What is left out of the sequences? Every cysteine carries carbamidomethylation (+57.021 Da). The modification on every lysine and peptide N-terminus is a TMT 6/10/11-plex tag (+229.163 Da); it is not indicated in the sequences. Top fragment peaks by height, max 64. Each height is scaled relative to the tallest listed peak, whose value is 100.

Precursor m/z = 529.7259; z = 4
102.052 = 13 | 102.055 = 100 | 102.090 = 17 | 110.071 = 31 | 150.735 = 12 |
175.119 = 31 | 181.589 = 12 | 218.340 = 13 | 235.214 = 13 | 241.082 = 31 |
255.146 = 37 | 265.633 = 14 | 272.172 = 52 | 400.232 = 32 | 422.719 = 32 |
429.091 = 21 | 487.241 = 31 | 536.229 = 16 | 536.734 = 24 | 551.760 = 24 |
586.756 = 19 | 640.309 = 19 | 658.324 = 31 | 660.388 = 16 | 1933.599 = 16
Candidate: VHGHS(ph)DEEEEEEQPR 99%
Modified residues: phosphorylation on S5; Precursor error: -0.0 ppm; Bonds covered: 5 of 14; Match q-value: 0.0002; Observed mass: 2114.874 Da; Order taken from the database: V1-E7
Labelled peaks:
- 175.119: y1 +R
- 272.172: y2 +P
- 400.232: y3 +Q
- 658.324: y5 +EE
- 536.229: b7++
- 255.146: y2-NH3
- 640.309: y5-H2O
- 422.719: b6-H3PO4++
- 487.241: b7-H3PO4++
- 551.760: b8-H3PO4++
- 102.055: imm E
- 110.071: imm H

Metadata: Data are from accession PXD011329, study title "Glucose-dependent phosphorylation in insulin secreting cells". Sample organism: Rattus norvegicus. Conditions of this sample: strain: INS-1E; material: cell lysate; medium: Krebs-Ringer bicarbonate HEPES buffer; extract: TiO2 phosphopeptide-enriched; multiplexed conditions: high glucose 16.7 mM and low glucose 2.5 mM at 5, 30 and 60 min. Proteolysis was carried out with trypsin. The instrument used was LTQ Orbitrap Elite.